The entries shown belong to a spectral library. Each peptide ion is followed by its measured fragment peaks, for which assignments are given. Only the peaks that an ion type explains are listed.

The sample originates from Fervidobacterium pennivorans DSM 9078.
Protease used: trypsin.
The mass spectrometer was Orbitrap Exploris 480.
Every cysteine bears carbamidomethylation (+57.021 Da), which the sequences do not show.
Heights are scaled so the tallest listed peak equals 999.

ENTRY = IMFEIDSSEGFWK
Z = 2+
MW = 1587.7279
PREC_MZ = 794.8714
   peak_mz  INTENSITY        ion
   120.081        542 immonium F
   129.102        199     y1-H2O
   130.086         89     y1-NH3
   147.112        119         y1
   159.091         96 immonium W
   201.123         47  int ID-CO
   215.139         78  int EI-CO
   217.137        999         a2
   229.119         36     int ID
   243.134         52     int EI
   245.132        538         b2
   249.124        214  int FE-CO
   251.121        145  int MF-CO
   277.118        384     int FE
   279.116         75     int MF
   333.192        223         y2
   390.201         73    int FEI
   392.200        122         b3
   408.158        121    int MFE
   480.265         56         y3
   505.227         39   int FEID
   521.242         94         b4
   537.282        211         y4
   666.319         75         y5
   753.358        101         y6
   840.387        316         y7
   937.409         37     y8-H2O
   955.413        565         y8
  1068.499        473         y9
  1179.527         75    y10-H2O
  1197.537        300        y10
  1344.609        486        y11
  1475.646         77        y12
Certainty: 99%

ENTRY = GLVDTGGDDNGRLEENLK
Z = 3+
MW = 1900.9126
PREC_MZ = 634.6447
   peak_mz  INTENSITY        ion
   129.102        574     y1-H2O
   130.086        234     y1-NH3
   143.118        999         a2
   147.113        482         y1
   171.113        560         b2
   187.108         68  int VD-CO
   189.087         69  int DT-CO
   215.102        124     int VD
   217.082        106     int DT
   243.133         81     int LE
   260.196        190         y2
   270.180         86         b3
   374.238         90         y3
   536.789        114       y9++
   594.305         91      y10++
   680.328        116      y12++
   708.838        455      y13++
   750.354         72  y14-H2O++
   759.363        526      y14++
   807.869        186  y15-H2O++
   816.876        638      y15++
   866.414        186      y16++
  1072.574         67         y9
Certainty: 99%